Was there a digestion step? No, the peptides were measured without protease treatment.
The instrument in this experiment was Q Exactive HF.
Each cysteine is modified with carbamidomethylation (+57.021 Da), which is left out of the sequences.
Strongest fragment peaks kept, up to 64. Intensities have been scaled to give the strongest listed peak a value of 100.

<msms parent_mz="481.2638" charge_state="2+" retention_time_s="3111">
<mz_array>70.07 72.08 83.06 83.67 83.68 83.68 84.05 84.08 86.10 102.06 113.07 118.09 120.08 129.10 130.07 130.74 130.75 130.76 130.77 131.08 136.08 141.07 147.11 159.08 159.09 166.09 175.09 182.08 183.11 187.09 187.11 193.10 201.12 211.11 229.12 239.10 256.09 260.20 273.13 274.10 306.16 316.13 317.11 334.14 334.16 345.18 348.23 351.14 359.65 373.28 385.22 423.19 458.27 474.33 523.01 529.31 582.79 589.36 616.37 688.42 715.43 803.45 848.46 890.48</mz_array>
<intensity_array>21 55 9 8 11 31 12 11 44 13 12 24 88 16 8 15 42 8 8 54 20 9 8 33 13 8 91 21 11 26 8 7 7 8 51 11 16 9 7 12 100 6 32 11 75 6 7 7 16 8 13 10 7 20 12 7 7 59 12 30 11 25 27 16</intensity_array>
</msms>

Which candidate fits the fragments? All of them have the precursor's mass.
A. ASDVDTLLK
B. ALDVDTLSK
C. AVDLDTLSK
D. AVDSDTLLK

A, ASDVDTLLK. Matched b and y fragment ions: 10 for A, 2 for B, 2 for C and 6 for D.

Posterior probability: 0.99
Fragment annotation: 147.11 [y(1)] | 260.20 [y(2)] | 373.28 [y(3)] | 474.33 [y(4)] | 589.36 [y(5)] | 688.42 [y(6)] | 803.45 [y(7)] | 890.48 [y(8)] | 159.08 [b(2)] | 274.10 [b(3)] | 129.10 [y(1)-H2O] | 141.07 [b(2)-H2O] | 256.09 [b(3)-H2O] | 131.08 [a(2)] | 72.08 [immonium V] | 84.08 [immonium K-NH3] | 86.10 [immonium L/I]